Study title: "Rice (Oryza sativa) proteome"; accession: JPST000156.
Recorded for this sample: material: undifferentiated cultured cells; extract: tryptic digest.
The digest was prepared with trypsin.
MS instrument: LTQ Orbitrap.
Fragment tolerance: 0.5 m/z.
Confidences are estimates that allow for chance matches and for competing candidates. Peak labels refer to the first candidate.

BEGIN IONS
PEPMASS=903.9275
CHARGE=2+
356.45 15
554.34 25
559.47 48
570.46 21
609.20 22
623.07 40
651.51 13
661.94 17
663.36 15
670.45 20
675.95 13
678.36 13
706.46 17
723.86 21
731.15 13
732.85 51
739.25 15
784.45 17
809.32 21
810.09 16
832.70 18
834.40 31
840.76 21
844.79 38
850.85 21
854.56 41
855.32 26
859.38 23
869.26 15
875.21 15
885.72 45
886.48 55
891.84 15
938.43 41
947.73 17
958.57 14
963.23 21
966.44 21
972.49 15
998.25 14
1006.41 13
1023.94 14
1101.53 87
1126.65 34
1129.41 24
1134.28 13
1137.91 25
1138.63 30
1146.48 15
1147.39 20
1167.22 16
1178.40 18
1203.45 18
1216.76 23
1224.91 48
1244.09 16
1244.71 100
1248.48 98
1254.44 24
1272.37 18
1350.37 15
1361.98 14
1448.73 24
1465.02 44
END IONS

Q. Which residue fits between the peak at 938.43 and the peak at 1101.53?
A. The peaks are 163.10 apart, matching tyrosine (Y) with residue mass 163.06.

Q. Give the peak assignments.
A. 1248.48 -> y10, 1101.53 -> y9, 559.47 -> b6, 938.43 -> y8, 1448.73 -> y12, 1129.41 -> b10, 1216.76 -> b11, 809.32 -> y7, 706.46 -> b7, 678.36 -> y6

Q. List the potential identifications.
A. STGISLFYEMSDESLK (very high, 99%)

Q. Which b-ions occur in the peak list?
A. b6, b7, b10 and b11.